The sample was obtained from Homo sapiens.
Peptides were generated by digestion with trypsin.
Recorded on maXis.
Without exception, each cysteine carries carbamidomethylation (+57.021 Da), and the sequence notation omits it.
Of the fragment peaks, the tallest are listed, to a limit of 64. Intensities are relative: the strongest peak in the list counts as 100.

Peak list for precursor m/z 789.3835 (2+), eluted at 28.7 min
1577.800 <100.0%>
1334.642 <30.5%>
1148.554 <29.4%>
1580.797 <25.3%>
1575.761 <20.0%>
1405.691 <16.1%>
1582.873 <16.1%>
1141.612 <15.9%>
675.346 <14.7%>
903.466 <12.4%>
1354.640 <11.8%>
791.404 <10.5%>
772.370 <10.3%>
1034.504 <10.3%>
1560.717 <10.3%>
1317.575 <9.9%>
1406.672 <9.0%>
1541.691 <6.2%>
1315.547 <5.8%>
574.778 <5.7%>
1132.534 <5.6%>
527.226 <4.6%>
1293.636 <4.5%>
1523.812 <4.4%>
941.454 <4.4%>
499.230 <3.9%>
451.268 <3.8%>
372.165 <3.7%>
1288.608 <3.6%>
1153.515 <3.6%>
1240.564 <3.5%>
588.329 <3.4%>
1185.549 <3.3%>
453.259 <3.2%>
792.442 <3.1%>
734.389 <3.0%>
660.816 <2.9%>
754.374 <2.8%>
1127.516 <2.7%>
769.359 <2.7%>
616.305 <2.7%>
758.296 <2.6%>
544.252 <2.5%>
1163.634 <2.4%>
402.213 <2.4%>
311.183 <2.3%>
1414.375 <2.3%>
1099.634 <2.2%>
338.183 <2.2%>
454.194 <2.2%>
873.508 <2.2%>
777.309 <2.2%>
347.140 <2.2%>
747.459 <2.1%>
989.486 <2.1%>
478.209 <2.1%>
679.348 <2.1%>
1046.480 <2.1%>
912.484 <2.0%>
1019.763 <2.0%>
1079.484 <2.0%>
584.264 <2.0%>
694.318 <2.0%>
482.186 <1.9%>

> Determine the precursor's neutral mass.
1576.752 Da = 2 × (m/z − 1.00728).

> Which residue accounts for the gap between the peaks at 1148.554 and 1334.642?
Measured gap 186.088 versus residue mass 186.079: a match to tryptophan (W).

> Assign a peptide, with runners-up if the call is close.
ATAWNMLDSHLYR
Confidence in the match: 99%
Competing matches: none close

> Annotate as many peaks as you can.
1334.64  y10
1148.55  y9
1405.69  y11
675.35  y5
903.47  y7
772.37  y6-H2O
1034.50  y8
574.78  y9++
527.23  b5-NH3
451.27  y3
372.17  internal AWN
1240.56  b11
588.33  y4
1127.52  b10
544.25  b5
338.18  y2

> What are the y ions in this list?
y2, y3, y4, y5, y7, y8, y9, y10 and y11.

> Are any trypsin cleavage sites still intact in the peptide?
Missed sites: 0.

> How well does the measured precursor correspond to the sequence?
The deviation from the calculated m/z of 789.3801 is +4.3 ppm.

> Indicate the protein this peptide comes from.
Galactosylceramide sulfotransferase (GAL3ST1, Q99999), residues 297 to 309.